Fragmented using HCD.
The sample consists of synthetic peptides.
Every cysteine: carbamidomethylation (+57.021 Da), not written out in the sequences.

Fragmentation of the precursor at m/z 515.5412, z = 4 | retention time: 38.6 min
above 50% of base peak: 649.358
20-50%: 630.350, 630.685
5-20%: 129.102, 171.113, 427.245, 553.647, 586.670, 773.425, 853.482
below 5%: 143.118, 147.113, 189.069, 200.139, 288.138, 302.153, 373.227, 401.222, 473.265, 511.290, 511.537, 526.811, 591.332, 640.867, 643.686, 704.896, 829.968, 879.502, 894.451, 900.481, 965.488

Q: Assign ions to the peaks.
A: 147.113 is y1, 853.482 is y7, 427.245 is y7++, 526.811 is y9++, 591.332 is y10++, 640.867 is y11++, 704.896 is y12++, 773.425 is y13++, 829.968 is y14++, 553.647 is y14+++, 879.502 is y15++, 586.670 is y15+++, 630.350 is y16+++, 649.358 is y17+++, 171.113 is b2, 302.153 is b3, 401.222 is b4, 900.481 is b16++, 129.102 is y1-H2O, 143.118 is a2, 373.227 is a4, 189.069 is GM internal, 200.139 is AK internal, 288.138 is GMV internal, 630.685 is y16+++ isotope

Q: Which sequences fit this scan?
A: IGMVIHQVEAKPSVYFIK
P(correct): 99%

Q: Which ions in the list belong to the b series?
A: b2, b3, b4 and b16.

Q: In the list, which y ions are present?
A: y1, y7, y9, y10, y11, y12, y13, y14, y15, y16 and y17.